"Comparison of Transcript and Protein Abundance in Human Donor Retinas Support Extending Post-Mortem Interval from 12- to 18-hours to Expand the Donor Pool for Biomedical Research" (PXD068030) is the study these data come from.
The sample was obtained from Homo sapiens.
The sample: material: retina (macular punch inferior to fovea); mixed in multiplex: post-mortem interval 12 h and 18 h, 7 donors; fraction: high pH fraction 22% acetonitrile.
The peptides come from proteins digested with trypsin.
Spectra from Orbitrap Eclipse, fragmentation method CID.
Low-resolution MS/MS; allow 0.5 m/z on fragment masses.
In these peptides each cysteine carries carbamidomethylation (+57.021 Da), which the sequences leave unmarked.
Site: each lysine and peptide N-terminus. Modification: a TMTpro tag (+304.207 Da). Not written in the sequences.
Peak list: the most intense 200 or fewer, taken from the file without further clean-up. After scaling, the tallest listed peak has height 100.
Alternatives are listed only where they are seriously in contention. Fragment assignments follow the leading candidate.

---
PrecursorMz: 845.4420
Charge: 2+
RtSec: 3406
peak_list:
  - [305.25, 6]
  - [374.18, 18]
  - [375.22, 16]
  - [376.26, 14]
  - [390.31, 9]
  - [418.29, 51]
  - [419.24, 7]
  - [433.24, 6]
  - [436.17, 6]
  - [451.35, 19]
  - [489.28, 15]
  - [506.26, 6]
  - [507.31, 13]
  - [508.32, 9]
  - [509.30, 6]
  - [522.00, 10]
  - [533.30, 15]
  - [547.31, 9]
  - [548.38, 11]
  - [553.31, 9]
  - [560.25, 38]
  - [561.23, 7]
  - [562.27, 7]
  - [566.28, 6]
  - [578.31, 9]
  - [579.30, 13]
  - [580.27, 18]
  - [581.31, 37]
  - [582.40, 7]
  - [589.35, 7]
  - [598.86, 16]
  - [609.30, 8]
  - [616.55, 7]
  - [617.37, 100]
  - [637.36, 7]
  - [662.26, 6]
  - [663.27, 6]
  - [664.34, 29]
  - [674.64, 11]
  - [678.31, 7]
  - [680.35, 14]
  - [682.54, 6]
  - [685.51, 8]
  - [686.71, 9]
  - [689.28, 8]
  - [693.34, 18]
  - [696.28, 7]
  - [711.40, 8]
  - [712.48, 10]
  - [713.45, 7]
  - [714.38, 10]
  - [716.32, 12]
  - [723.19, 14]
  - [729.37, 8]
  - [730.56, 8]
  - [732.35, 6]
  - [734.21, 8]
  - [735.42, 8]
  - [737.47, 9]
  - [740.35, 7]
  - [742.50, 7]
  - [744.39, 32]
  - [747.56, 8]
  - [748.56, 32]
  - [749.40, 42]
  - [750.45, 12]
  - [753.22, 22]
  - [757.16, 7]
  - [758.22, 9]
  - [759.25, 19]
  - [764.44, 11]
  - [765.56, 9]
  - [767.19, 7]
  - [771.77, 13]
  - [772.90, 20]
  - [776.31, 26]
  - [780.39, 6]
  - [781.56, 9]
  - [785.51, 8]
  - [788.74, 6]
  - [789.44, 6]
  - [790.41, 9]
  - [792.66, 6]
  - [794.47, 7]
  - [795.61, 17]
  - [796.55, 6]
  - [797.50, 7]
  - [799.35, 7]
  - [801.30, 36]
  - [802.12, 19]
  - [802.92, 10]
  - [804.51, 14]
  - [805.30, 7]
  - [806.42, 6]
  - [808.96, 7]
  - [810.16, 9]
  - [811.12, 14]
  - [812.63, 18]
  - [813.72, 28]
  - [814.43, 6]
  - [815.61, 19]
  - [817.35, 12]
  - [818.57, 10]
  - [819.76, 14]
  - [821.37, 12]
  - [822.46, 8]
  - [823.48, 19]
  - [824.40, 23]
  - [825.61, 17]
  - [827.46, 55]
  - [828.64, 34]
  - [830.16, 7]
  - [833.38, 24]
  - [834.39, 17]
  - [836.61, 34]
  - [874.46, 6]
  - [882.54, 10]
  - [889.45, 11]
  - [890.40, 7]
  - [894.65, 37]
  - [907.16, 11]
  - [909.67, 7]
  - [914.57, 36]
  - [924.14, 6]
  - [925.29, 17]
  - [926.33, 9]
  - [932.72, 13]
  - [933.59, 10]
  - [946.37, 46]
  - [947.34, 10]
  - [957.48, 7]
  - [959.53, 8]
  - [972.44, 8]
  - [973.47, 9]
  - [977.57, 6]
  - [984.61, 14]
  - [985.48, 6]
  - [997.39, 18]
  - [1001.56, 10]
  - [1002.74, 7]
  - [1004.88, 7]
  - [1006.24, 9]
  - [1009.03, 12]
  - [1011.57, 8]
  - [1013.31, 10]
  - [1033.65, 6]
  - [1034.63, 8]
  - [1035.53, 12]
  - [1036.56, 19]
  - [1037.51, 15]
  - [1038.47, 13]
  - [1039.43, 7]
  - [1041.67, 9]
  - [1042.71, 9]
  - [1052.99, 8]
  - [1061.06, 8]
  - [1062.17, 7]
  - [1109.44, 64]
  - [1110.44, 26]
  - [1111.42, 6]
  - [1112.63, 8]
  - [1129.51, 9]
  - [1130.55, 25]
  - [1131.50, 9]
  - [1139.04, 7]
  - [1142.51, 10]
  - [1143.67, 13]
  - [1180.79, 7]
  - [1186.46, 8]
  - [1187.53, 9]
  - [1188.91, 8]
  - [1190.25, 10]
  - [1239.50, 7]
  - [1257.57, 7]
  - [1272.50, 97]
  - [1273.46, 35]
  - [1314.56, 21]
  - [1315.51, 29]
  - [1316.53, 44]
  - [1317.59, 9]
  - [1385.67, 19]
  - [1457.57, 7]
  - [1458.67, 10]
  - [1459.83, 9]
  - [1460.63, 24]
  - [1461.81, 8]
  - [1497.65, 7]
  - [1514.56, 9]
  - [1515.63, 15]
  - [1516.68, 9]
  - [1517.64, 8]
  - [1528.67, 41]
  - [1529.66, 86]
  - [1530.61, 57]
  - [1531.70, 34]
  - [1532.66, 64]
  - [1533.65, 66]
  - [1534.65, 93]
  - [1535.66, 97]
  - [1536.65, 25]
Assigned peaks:
374.18 → y4
560.25 → y6
689.28 → y7
776.31 → y8
889.45 → y9
946.37 → y10
1109.44 → y11
1272.50 → y12
418.29 → b1
581.31 → b2
744.39 → b3
801.30 → b4
914.57 → b5
1001.56 → b6
1130.55 → b7
1187.53 → b8
1316.53 → b9
1458.67 → b11
1515.63 → b12
759.25 → y8-NH3
1112.63 → b7-H2O
1497.65 → b12-H2O
390.31 → a1
553.31 → a2
716.32 → a3
836.61 → precursor-H2O^2+
419.24 → b1 13C
561.23 → y6 13C
582.40 → b2 13C
802.12 → b4 13C
890.40 → y9 13C
947.34 → y10 13C
1002.74 → b6 13C
1110.44 → y11 13C
1131.50 → b7 13C
1273.46 → y12 13C
1317.59 → b9 13C
1459.83 → b11 13C
1516.68 → b12 13C
Match: LYYGLSEGEAAGR (secure, 99%)
PTMs: only the fixed ones
Formula: C69[13C]7H117N17[15N]2O24
Monoisotopic mass: 1688.8694 Da
Cleavages seen: 11 of 12
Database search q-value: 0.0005
Source protein: Vacuolar protein sorting-associated protein 51 homolog (VPS51, Q9UID3)
Position in protein: 39-51
Observed mass: 1688.869 Da